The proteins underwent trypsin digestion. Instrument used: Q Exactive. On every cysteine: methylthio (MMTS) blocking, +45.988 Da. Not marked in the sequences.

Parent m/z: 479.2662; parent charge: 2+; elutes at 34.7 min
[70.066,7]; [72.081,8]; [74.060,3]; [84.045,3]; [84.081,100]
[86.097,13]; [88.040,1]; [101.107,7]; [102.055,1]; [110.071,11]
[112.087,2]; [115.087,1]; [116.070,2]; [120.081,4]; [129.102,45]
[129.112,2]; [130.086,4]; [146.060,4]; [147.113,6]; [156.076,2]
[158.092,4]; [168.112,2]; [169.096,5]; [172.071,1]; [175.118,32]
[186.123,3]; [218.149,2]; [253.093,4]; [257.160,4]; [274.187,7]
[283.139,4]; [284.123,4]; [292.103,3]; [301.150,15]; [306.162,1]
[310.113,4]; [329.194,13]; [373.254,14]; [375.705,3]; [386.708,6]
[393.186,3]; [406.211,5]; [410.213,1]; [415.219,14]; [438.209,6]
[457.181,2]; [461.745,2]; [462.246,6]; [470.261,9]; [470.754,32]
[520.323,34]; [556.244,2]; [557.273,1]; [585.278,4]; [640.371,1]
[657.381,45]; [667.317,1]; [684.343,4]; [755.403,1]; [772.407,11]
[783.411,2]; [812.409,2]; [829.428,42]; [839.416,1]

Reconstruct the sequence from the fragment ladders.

The neutral mass of the precursor (m/z 479.2662, 2+) is 956.518 Da.

y series from the C-terminal end, starting value H2O + H+ (19.018):
y1 175.118: +156.100 = R
y2 274.187: +99.069 = V
y3 373.254: +99.067 = V
y4 520.323: +147.069 = F
y5 657.381: +137.058 = H
y6 772.407: +115.026 = D
y7 829.428: +57.021 = G
From the last y ion to the whole peptide (MH+): 128.10 = K

Reading the b ions from the N-terminus, with a proton (1.007) as the start:
b2 186.123: +185.116 = a mass that would fit G + K
b3 301.150: +115.027 = D
b4 438.209: +137.059 = H
b5 585.278: +147.069 = F
b6 684.343: +99.065 = V
b7 783.411: +99.068 = V
What remains between the final b ion and the whole peptide (MH+, less water)? 156.10 = R

The matched peptide reads KGDHFVVR and has a calculated mass of 956.519 Da.

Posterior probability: 0.99
Assignments: 72.081 (V immonium), 84.081 (K-NH3 immonium), 88.040 (D immonium), 101.107 (a1), 110.071 (H immonium), 112.087 (R-NH3 immonium), 120.081 (F immonium), 129.112 (R immonium), 158.092 (y1-NH3), 168.112 (b2-H2O), 169.096 (b2-NH3), 175.118 (y1), 186.123 (b2), 253.093 (int(DH)), 257.160 (y2-NH3), 274.187 (y2), 283.139 (b3-H2O), 284.123 (b3-NH3), 301.150 (b3), 310.113 (int(GDH)), 329.194 (y5++), 373.254 (y3), 386.708 (y6++), 406.211 (y7-H2O++), 410.213 (a4), 415.219 (y7++), 438.209 (b4), 457.181 (int(GDHF)), 470.261 (prec-H2O++), 470.754 (prec-NH3++), 520.323 (y4), 585.278 (b5), 657.381 (y5), 667.317 (b6-NH3), 684.343 (b6), 772.407 (y6), 783.411 (b7), 812.409 (y7-NH3), 829.428 (y7)